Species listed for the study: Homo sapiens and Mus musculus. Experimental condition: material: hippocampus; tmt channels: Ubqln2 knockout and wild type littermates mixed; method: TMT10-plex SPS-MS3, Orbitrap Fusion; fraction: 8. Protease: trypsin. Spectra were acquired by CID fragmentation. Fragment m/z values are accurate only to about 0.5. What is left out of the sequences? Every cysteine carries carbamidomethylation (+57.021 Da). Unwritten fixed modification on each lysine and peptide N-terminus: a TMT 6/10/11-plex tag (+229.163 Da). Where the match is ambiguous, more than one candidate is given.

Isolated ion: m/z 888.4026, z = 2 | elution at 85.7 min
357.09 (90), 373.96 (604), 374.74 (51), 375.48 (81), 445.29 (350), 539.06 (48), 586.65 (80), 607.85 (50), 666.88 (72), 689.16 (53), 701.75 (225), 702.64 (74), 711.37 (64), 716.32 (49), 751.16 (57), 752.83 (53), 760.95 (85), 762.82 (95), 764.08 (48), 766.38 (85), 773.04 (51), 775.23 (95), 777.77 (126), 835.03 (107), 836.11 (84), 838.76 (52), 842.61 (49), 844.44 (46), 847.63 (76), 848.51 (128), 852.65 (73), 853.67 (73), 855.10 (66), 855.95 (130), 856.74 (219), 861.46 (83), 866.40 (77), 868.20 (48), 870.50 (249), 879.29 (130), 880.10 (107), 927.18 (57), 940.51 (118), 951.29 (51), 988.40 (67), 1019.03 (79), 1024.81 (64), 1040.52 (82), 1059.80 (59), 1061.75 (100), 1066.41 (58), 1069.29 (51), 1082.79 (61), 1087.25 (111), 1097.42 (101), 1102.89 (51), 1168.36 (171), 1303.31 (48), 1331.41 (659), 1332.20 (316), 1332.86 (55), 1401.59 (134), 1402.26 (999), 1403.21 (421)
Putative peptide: SSWVM[Oxidation]TCAYAPSGN
Estimated probability: 0.40
Peaks accounted for: 1402.26 -> b10; 1331.41 -> b9; 373.96 -> y4; 1403.21 -> b10 13C; 445.29 -> y5; 1168.36 -> b8; 879.29 -> prec-H2O 2+; 1087.25 -> y10; 1097.42 -> b7; 357.09 -> y4-NH3; 689.16 -> b4